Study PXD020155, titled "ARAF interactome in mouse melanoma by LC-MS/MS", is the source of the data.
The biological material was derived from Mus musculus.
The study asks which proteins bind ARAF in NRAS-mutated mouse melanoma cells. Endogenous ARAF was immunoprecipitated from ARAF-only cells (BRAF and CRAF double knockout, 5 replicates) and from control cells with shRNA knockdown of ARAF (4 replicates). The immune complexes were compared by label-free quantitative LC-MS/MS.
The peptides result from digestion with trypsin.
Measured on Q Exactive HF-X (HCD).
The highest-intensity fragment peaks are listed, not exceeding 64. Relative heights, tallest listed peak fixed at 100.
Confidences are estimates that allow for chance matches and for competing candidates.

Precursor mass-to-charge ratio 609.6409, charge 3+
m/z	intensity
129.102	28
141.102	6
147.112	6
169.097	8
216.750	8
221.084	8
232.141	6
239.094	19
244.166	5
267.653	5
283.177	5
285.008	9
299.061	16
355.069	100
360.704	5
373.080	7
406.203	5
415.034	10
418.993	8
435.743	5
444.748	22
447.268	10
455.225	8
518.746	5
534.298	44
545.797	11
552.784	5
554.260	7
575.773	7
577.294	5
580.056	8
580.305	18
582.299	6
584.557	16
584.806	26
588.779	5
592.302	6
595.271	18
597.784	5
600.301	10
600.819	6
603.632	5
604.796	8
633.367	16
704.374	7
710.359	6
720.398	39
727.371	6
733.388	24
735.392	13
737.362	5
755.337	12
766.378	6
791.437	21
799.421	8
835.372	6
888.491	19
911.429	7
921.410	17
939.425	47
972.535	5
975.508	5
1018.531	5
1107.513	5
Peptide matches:
1. GGDGAPRGSPSPASVSSGRK, probability 0.99
Modified residues: none | Elemental formula: C73H123N27O28 | Theoretical neutral mass: 1825.9031 Da | Intensity explained: 51% | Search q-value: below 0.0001 | Protein match: Serine/threonine-protein kinase A-Raf (Araf, P04627) | Species: Mus musculus
Ions assigned: y1-H2O+ (129.102), int(AP-CO) (141.102), y1+ (147.112), int(AP) (169.097), y5++ (267.653), y7++ (360.704), y9-H2O++ (435.743), y9++ (444.748), y4+ (447.268), b12++ (518.746), y5+ (534.298), b13++ (554.260), y12++ (580.305), int(PRGSPS) (582.299), b14-H2O++ (588.779), b14++ (597.784), y13-NH3++ (600.301), precursor-H2O+++ (603.632), y6+ (633.367), y7+ (720.398), y15++ (735.392), b9+ (755.337), y8+ (791.437), y17++ (799.421), b10-NH3+ (835.372), y9+ (888.491), a11+ (911.429), b11-H2O+ (921.410), b11+ (939.425), y10+ (975.508), b13+ (1107.513)